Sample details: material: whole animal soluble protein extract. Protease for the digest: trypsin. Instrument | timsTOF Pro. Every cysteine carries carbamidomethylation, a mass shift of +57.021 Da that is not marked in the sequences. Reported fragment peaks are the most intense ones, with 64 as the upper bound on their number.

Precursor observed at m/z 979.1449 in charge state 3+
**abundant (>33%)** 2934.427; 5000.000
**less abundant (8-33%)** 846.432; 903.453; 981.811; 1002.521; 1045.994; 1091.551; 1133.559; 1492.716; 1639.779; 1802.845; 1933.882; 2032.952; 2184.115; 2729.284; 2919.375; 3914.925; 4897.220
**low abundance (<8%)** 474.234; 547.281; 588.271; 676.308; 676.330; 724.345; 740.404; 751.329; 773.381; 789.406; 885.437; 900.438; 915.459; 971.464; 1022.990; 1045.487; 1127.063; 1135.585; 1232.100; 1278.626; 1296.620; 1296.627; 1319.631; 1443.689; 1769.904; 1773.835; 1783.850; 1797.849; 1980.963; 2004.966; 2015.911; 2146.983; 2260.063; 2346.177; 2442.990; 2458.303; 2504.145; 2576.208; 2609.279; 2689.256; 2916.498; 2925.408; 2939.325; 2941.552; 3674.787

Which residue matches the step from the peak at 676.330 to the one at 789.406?
For a gap of 113.076, the match is leucine or isoleucine (L/I), with residue mass 113.084.

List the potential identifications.
M(+15.99)VLNGELDHLPEGAFYMVGGIEDVSAR, probability 99%

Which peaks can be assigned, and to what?
y5: 547.281
y6: 676.330
y7: 789.406
y8: 846.432
y9: 903.453
y10: 1002.521
y11: 1133.559
y12: 1296.627
y13: 1443.689
y17: 1797.849
y24: 2576.208
y25: 2689.256
b4: 474.234
b7: 773.381
b14: 1492.716
b15: 1639.779
b16: 1802.845
b17: 1933.882
b18: 2032.952
b19^2: 1045.487
b20: 2146.983
b21: 2260.063
b23: 2504.145
y9-H2O: 885.437
y12-H2O: 1278.626
b18-NH3: 2015.911
a18: 2004.966
b19^2 13C: 1045.994